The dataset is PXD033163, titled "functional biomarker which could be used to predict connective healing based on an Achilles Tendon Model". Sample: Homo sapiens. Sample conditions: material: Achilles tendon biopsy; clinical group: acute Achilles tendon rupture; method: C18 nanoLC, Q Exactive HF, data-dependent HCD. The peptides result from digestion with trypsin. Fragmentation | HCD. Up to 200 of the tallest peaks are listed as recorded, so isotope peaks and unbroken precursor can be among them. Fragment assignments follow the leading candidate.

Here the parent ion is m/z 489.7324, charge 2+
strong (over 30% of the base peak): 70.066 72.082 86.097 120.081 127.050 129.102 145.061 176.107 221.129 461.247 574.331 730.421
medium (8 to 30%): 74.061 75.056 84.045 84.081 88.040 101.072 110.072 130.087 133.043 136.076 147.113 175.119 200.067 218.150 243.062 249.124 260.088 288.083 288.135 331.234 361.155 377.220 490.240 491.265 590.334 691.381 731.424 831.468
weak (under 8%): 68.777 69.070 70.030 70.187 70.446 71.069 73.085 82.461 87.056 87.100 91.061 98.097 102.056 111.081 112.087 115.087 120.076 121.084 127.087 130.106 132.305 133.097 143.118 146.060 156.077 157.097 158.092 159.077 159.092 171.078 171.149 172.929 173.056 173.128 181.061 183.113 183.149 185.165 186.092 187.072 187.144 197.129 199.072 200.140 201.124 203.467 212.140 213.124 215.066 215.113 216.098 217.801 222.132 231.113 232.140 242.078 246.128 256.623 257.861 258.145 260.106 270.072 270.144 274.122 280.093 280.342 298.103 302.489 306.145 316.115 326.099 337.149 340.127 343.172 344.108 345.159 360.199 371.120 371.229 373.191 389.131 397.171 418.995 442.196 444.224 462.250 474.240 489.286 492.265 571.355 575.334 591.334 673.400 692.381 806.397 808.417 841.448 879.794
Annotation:
147.113,y1
218.150,y2
331.234,y3
590.334,y5
691.381,y6
173.056,b1
288.083,b2
389.131,b3
129.102,y1-H2O
130.087,y1-NH3
200.140,y2-H2O
201.124,y2-NH3
474.240,y4-NH3
270.072,b2-H2O
371.120,b3-H2O
145.061,a1
260.088,a2
345.159,int. C[+57.0215]LA
361.155,int. TVC[+57.0215]
373.191,int. VC[+57.0215]L
444.224,int. VC[+57.0215]LA
72.082,V immonium
74.061,T immonium
84.081,K-NH3 immonium
86.097,L/I immonium
88.040,D immonium
133.043,C(cam) immonium
73.085,V immonium iso1
87.100,L/I immonium iso1
130.106,y1-H2O iso1
591.334,y5 iso1
692.381,y6 iso1
Top candidate: [+57.0215]-DDTVC[+57.0215]LAK (0.55); else D[+57.0215]DTVC[+57.0215]LAK (0.10); else DD[+57.0215]TVC[+57.0215]LAK (0.05)